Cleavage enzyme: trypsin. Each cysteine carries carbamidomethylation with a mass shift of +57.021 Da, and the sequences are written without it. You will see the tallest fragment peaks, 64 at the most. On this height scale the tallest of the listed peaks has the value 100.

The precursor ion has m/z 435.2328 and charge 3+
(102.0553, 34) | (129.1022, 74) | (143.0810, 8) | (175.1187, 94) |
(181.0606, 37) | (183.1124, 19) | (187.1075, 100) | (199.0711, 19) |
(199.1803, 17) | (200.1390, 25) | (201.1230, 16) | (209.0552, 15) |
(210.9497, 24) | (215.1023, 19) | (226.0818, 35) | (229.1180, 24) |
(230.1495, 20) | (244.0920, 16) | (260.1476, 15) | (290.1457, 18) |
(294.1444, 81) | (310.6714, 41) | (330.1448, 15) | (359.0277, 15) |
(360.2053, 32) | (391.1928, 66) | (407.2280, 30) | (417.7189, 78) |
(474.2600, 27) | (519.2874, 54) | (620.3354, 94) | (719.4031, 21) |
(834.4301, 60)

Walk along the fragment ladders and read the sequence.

The precursor sits at m/z 435.2328 with charge 3+, so the neutral mass is 1302.677 Da.

y ions, from the C-terminus, starting at water plus a proton (19.018):
y1 175.1187: +156.1009 = R
y2 290.1457: +115.0270 = D
y3 391.1928: +101.0471 = T
y4 519.2874: +128.0946 = K
y5 620.3354: +101.0480 = T
y6 719.4031: +99.0677 = V
y7 834.4301: +115.0270 = D
From the final y ion to the whole peptide (MH+): 469.25 = residues left unassigned

Reading, N- to C-terminus: (469.25 Da)DVTKTDR (unresolved stretches are given as masses).

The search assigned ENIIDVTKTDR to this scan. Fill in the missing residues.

The gap of 469.25 is ENII, calculated 469.254.
Calculated mass 1302.678 Da; observed 1302.677 Da.

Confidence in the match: 99%
Fragment ions: 102.06 a1, 175.12 y1, 183.11 int(VT-18), 187.11 int(DV-28), 201.12 int(VT), 215.10 int(DV), 226.08 b2-18, 229.12 int(ID), 230.15 int(TK), 244.09 b2, 260.15 y4^2, 290.15 y2, 310.67 y5^2, 360.21 y6^2, 391.19 y3, 417.72 y7^2, 474.26 y8^2, 519.29 y4, 620.34 y5, 719.40 y6, 834.43 y7